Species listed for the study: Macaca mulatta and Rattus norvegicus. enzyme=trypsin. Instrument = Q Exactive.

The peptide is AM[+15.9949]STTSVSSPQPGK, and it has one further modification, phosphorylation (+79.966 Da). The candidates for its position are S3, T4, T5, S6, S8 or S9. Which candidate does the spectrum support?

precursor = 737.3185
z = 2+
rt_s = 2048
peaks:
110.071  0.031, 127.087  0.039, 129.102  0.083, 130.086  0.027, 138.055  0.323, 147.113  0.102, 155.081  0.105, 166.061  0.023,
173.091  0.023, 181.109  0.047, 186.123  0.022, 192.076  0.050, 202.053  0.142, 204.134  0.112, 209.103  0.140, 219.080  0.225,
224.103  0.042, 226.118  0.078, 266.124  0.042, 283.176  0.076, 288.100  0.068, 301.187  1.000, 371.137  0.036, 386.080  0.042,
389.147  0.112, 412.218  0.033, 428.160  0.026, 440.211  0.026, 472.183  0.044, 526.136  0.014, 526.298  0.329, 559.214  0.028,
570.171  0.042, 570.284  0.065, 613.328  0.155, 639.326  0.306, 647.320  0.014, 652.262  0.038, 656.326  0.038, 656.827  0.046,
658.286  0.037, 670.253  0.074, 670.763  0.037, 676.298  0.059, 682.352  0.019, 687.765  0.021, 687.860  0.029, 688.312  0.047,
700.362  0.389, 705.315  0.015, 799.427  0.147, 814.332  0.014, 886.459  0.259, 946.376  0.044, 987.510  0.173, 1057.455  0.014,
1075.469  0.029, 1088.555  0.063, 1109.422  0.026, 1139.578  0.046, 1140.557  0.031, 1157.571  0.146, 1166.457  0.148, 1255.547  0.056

The evidence from b3 at 386.080 and y11 at 1088.555 fits S3 and not T4. It is S3, and not T5, that fits b3 at 386.080, y10 at 987.510 and y11 at 1088.555. For y9 at 886.459, y10 at 987.510 and y11 at 1088.555, S3 gives a match and placement on S6 gives none. The site is S3, and the peptide is written AM[+15.9949]S[+79.9663]TTSVSSPQPGK.

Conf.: 99%
Fragment assignments: [(129.102, "y1-H2O"), (130.086, "y1-NH3"), (147.113, "y1"), (155.081, "b2-CH4SO"), (186.123, "y2-H2O"), (204.134, "y2"), (219.080, "b2"), (226.118, "internal-PQ"), (283.176, "y3-H2O"), (288.100, "b3-H3PO4"), (301.187, "y3"), (386.080, "b3"), (389.147, "b4-H3PO4"), (412.218, "y4-NH3"), (526.298, "y5"), (613.328, "y6"), (676.298, "b7-H3PO4"), (682.352, "y7-H2O"), (700.362, "y7"), (705.315, "prec-CH4SO²⁺"), (799.427, "y8"), (886.459, "y9"), (987.510, "y10"), (1075.469, "b11-H3PO4"), (1088.555, "y11"), (1157.571, "y12-H3PO4"), (1255.547, "y12")]